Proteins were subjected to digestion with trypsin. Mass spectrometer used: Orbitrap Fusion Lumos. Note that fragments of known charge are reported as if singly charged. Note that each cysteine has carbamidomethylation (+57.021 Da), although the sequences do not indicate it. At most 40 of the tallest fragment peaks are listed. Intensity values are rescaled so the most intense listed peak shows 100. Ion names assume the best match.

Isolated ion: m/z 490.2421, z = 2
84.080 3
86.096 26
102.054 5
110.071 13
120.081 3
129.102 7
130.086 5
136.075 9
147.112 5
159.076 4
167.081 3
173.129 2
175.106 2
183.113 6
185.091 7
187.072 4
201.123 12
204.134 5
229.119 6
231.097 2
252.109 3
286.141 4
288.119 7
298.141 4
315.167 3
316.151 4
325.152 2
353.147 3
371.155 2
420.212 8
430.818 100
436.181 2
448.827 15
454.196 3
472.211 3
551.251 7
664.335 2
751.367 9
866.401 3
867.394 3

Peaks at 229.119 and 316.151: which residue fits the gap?
The separation is 87.032, consistent with serine (S) at residue mass 87.032.

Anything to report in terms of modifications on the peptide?
No reportable modification.

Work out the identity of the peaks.
84.080 [imm(K-NH3)], 86.096 [imm(L/I)], 102.054 [imm(E)], 129.102 [y1-H2O], 130.086 [y1-NH3], 147.112 [y1], 201.123 [a2], 204.134 [y2], 229.119 [b2], 298.141 [b3-H2O], 315.167 [y3-H2O], 316.151 [b3], 420.212 [y4], 551.251 [y5], 664.335 [y6], 751.367 [y7], 866.401 [y8]

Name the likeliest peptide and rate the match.
#1 LDSLMSEGK 0.99

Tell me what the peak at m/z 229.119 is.
m/z 229.119 is identified as b2, representing the first 2 residues (LD), charge 1+.

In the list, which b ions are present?
b2 and b3.

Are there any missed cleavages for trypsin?
It has none.